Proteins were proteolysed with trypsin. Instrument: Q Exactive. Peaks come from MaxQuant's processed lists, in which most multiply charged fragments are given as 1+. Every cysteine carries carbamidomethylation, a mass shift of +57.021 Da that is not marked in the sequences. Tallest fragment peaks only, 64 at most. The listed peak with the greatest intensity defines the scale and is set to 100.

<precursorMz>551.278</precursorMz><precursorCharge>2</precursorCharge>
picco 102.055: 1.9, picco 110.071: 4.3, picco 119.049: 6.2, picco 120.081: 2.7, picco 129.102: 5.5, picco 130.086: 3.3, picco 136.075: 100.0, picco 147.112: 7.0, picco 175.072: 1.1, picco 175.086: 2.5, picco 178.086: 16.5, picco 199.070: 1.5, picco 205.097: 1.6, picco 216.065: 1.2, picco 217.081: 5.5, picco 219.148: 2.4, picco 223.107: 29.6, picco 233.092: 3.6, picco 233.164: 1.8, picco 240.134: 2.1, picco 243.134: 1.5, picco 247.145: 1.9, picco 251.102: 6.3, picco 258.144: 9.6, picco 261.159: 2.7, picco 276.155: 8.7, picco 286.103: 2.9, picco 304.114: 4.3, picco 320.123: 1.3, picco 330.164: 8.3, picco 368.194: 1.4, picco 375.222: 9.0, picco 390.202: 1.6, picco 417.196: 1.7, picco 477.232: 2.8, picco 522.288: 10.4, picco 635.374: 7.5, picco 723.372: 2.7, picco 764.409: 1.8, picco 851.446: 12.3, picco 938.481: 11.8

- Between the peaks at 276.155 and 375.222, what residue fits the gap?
  Spacing 99.067 -> valine (V), residue mass 99.068.

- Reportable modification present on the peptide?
  No, there is none to report.

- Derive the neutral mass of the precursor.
  1100.541 Da [(m/z − 1.00728) × 2].

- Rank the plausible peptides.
  YSSEIFVEK
Certainty: confident

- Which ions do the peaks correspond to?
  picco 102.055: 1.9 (E immonium), picco 110.071: 4.3 (unassigned), picco 119.049: 6.2 (unassigned), picco 120.081: 2.7 (F immonium), picco 129.102: 5.5 (y1-H2O), picco 130.086: 3.3 (y1-NH3), picco 136.075: 100.0 (Y immonium), picco 147.112: 7.0 (y1), picco 175.072: 1.1 (internal SS), picco 175.086: 2.5 (unassigned), picco 178.086: 16.5 (unassigned), picco 199.070: 1.5 (internal SE-H2O), picco 205.097: 1.6 (unassigned), picco 216.065: 1.2 (unassigned), picco 217.081: 5.5 (internal SE), picco 219.148: 2.4 (internal FV-CO), picco 223.107: 29.6 (a2), picco 233.092: 3.6 (b2-H2O), picco 233.164: 1.8 (internal IF-CO), picco 240.134: 2.1 (unassigned), picco 243.134: 1.5 (internal EI), picco 247.145: 1.9 (internal FV), picco 251.102: 6.3 (b2), picco 258.144: 9.6 (y2-H2O), picco 261.159: 2.7 (internal IF), picco 276.155: 8.7 (y2), picco 286.103: 2.9 (internal SSE-H2O), picco 304.114: 4.3 (internal SSE), picco 320.123: 1.3 (b3-H2O), picco 330.164: 8.3 (internal SEI), picco 368.194: 1.4 (unassigned), picco 375.222: 9.0 (y3), picco 390.202: 1.6 (internal EIF), picco 417.196: 1.7 (internal SSEI), picco 477.232: 2.8 (internal SEIF), picco 522.288: 10.4 (y4), picco 635.374: 7.5 (y5), picco 723.372: 2.7 (unassigned), picco 764.409: 1.8 (y6), picco 851.446: 12.3 (y7), picco 938.481: 11.8 (y8)

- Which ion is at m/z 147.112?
  The identity of the m/z 147.112 peak is y1: the last residue (K), charge 1+.

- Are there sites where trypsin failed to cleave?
  No missed sites.